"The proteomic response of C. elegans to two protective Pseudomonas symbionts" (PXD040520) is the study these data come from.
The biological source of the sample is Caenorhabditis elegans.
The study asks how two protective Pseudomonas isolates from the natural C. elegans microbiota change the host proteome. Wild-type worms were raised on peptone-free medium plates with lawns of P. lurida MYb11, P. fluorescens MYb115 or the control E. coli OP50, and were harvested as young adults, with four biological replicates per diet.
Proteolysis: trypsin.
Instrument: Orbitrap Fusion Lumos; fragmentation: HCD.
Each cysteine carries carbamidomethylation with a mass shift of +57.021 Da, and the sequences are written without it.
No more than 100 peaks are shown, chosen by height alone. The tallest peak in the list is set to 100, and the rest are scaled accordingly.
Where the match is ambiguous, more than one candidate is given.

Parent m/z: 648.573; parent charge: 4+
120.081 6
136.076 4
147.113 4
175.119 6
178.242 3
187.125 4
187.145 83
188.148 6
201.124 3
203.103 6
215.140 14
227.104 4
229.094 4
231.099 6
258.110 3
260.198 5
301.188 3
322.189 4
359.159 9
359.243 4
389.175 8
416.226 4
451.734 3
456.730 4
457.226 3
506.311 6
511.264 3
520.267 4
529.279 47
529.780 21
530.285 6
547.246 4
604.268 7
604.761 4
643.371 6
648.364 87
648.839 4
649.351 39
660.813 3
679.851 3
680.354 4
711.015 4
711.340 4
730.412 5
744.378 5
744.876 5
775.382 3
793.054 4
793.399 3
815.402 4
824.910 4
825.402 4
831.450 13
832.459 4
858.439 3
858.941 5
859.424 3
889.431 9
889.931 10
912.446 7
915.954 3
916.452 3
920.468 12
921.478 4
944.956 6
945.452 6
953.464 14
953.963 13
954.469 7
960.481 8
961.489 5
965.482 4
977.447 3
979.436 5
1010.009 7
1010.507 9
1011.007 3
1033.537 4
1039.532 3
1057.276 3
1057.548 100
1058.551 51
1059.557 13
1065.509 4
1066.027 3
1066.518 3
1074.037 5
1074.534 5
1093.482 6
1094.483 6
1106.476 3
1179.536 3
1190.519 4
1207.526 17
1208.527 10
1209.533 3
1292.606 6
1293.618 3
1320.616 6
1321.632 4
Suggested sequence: TITEQIQEVENNIPETSHFLAR plus a sodium ion in place of a proton (+21.982 Da), site not determined - probable, 90%
Protein match: Vitellogenin-1 (vit-1, P55155)
Neutral mass: 2590.263 Da
Fragment matches: 120.08 F immonium, 175.12 y1, 187.15 a2, 188.15 a2 M+1, 203.10 TE-CO internal, 215.14 b2, 227.10 PE internal, 229.09 NN internal, 231.10 TE internal, 258.11 EQ internal, 322.19 y5^2, 359.16 TEQ internal, 359.24 y3, 416.23 y7^2, 506.31 y4, 520.27 y9-H2O^2, 529.28 y9^2, 529.78 y9^2 M+1, 530.29 y9^2 M+2, 643.37 y5, 730.41 y6, 775.38 y13^2, 793.05 y20^3, 824.91 y14^2, 831.45 y7, 832.46 y7 M+1, 889.43 y15^2, 889.93 y15^2 M+1, 944.96 y16-NH3^2, 945.45 y16-NH3^2 M+1, 953.46 y16^2, 953.96 y16^2 M+1, 954.47 y16^2 M+2, 1010.01 y17^2, 1010.51 y17^2 M+1, 1011.01 y17^2 M+2, 1039.53 y9-H2O, 1057.55 y9, 1058.55 y9 M+1, 1059.56 y9 M+2, 1065.51 y18-NH3^2, 1074.04 y18^2, 1074.53 y18^2 M+1